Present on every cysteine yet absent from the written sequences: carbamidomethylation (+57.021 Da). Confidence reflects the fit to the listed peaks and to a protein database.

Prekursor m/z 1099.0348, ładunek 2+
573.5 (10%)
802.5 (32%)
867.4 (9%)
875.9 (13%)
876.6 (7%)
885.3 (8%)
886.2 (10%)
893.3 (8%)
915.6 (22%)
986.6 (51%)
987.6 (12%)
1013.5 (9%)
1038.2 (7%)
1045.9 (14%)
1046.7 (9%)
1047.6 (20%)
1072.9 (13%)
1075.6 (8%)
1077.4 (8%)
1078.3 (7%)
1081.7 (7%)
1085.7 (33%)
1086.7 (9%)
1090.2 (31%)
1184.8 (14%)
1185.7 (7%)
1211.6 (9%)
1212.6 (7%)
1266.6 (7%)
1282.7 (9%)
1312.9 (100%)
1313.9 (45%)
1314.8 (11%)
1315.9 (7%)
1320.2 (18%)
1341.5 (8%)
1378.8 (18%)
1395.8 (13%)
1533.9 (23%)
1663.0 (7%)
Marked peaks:
  573.5 y_5
  802.5 y_7
  867.4 b_8-17
  915.6 y_8
  986.6 y_9
  987.6 y_9 iso1
  1013.5 b_9
  1085.7 y_10
  1086.7 y_10 iso1
  1090.2 p-18^2+
  1184.8 y_11
  1185.7 y_11 iso1
  1211.6 b_11
  1212.6 b_11 iso1
  1282.7 b_12
  1378.8 b_13-17
  1395.8 b_13
  1533.9 y_14
  1663.0 y_15
Best candidate: QMFGAEGYEVVAINDLTSPR
Confidence: confident
Modifications: none
Monoisotopic mass: 2196.0521 Da
Matched intensity: 49%
From protein: Glyceraldehyde-3-phosphate dehydrogenase (gap, A0AAC9QQJ1)
Residues: 20-39

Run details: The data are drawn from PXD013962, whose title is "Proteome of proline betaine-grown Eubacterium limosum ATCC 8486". The biological source of the sample is Eubacterium limosum. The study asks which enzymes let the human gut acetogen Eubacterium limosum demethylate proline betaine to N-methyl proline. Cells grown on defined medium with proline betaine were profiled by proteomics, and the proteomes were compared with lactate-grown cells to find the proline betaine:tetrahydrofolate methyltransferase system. The sample: strain: ATCC 8486; material: cells; medium: defined medium with 50 mM proline betaine; treatment: growth substrate proline betaine. The digest was prepared with trypsin. These spectra were measured on Orbitrap Fusion. Fragment masses are of low resolution, good to about 0.5 m/z.